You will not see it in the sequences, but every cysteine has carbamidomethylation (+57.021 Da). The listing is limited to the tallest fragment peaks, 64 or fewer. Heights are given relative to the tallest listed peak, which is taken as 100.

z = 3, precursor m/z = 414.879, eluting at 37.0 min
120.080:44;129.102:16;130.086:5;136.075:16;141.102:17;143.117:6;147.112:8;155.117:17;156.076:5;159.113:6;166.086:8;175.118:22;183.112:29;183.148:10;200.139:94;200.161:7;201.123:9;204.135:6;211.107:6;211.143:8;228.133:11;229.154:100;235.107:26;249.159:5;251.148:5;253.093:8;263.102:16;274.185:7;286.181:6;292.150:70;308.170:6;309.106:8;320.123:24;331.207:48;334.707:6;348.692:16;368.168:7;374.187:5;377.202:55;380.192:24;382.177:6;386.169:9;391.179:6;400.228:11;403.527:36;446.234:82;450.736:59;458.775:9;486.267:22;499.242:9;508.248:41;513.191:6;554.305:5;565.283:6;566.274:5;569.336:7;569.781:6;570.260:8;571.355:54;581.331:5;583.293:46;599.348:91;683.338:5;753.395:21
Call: NLDFGLHDGVR
Match probability: 0.99
Monoisotopic mass: 1241.6153 Da | Intensity explained: 54%
Peak annotations:
mz,ion
200.139,a2
446.234,y4
292.150,y5++
450.736,y8++
377.202,y7++
331.207,y3
583.293,y5
120.080,Imm-F
508.248,y9++
235.107,int(DF-CO)
320.123,int(DFG)
175.118,y1
753.395,y7
348.692,y6++
263.102,int(DF)
228.133,b2
499.242,y9-H2O++
253.093,int(HD)
274.185,y2
308.170,int(GLH)
565.283,y5-H2O
211.107,b2-NH3
251.148,int(LH)

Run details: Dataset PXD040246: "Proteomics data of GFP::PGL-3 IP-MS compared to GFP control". The sample was prepared from Caenorhabditis elegans. The sample: material: embryos; treatment: heat stress (26 °C); extract: GFP-Trap immunoprecipitation. Proteins were subjected to digestion with trypsin. The spectra come from Orbitrap Exploris 480, and fragmentation was by HCD.